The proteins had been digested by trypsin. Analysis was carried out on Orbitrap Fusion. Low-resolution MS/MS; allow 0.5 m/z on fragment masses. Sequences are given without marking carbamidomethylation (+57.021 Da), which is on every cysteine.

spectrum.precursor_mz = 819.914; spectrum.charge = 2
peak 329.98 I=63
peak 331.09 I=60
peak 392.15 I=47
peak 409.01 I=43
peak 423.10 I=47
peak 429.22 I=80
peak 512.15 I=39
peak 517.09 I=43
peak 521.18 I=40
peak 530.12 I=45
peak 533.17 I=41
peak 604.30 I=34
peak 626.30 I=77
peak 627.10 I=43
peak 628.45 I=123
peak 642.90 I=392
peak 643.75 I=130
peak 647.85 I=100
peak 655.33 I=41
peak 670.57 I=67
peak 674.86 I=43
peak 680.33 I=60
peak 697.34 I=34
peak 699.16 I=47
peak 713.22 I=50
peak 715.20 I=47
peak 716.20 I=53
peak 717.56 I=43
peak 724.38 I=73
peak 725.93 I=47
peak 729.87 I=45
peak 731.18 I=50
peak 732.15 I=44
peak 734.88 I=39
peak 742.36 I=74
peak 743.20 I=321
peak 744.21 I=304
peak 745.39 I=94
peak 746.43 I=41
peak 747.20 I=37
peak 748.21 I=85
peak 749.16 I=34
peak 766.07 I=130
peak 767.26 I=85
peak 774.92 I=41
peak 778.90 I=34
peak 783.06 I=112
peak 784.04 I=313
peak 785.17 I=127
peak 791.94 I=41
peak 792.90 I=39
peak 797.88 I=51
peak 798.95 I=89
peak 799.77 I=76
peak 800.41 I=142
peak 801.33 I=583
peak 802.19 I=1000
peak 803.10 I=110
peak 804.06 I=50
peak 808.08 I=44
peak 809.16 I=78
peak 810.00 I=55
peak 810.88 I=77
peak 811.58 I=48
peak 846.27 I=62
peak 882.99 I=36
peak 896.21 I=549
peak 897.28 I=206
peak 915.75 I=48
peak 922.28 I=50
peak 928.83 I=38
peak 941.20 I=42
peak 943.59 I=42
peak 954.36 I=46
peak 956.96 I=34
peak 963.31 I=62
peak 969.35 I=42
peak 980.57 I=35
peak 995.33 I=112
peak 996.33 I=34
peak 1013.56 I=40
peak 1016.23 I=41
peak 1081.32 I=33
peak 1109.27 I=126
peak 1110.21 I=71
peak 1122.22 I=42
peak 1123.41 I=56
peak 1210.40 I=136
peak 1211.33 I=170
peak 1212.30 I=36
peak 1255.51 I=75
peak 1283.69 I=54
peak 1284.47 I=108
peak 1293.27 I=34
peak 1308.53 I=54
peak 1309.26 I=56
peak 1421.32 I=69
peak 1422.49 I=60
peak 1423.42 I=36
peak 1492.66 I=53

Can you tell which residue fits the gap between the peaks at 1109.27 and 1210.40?
The difference is 101.13, which corresponds to threonine (T), residue mass 101.05.

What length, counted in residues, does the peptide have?
Number of residues: 15.

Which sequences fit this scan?
[+42.0106]-SSIVTNVSEYDALAK (confident)

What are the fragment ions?
896.21	y8
743.20	b7
897.28	y8 iso1
1210.40	y11
1109.27	y10
995.33	y9
429.22	b4
809.16	y7
1110.21	y10 iso1
329.98	b3
680.33	y6
331.09	y3
1308.53	b12
715.20	a7
530.12	b5
517.09	y5
941.20	b9-H2O
512.15	b5-H2O
996.33	y9 iso1

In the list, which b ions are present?
b3, b4, b5, b7 and b12.

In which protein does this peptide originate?
(S)-2-hydroxy-acid oxidase (KP509_03G078000, A0A8T2V498), residues 2 to 16.

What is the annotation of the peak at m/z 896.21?
Ion y8 is the peak at m/z 896.21: the last 8 residues (SEYDALAK), charge 1+.